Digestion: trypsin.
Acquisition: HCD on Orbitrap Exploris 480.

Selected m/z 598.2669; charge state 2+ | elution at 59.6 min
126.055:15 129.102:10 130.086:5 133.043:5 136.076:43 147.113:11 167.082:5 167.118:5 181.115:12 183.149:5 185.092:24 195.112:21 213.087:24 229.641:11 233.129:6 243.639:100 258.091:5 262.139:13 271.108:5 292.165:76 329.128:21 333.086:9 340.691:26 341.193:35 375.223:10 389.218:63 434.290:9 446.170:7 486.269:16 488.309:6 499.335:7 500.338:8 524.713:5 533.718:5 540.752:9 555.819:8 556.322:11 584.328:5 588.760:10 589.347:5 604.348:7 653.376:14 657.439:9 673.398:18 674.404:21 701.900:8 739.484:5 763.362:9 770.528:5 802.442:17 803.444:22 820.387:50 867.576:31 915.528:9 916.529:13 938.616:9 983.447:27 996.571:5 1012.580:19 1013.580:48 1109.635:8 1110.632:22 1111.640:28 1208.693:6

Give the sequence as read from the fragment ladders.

Taking the precursor at m/z 598.2669 with its charge of 2+, we get a neutral mass of 1194.519 Da.

y ions, from the C-terminus, starting at water plus a proton (19.018):
y1 147.113: +128.095 = K
y2 262.139: +115.026 = D
y3 375.223: +113.084 = L/I
y4 488.309: +113.086 = L/I
y6 763.362: +275.053 = possibly C(+57.02) + D
y7 820.387: +57.025 = G
y8 983.447: +163.060 = Y
Last y -> MH+ (whole peptide): 212.08 = possibly D + P

That gives {212.08}YG{275.053}LLDK; these steps do not settle the rest. L is written for L/I.

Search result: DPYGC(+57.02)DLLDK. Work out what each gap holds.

212.08: DP, 212.080 by calculation
275.053: C(+57.02)D, 275.058 by calculation
Whole peptide: calculated 1194.523 Da, measured 1194.519.

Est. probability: 99%
Fragment ions:
- y1, 147.113
- y2, 262.139
- y3, 375.223
- y4, 488.309
- y6, 763.362
- y7, 820.387
- y8, 983.447
- y9++, 540.752
- b2, 213.087
- y1-H2O, 129.102
- y1-NH3, 130.086
- a2, 185.092
- int GC(+57.02)D, 333.086
- int GC(+57.02)DL, 446.170
- C(cam) immonium, 133.043
- Y immonium, 136.076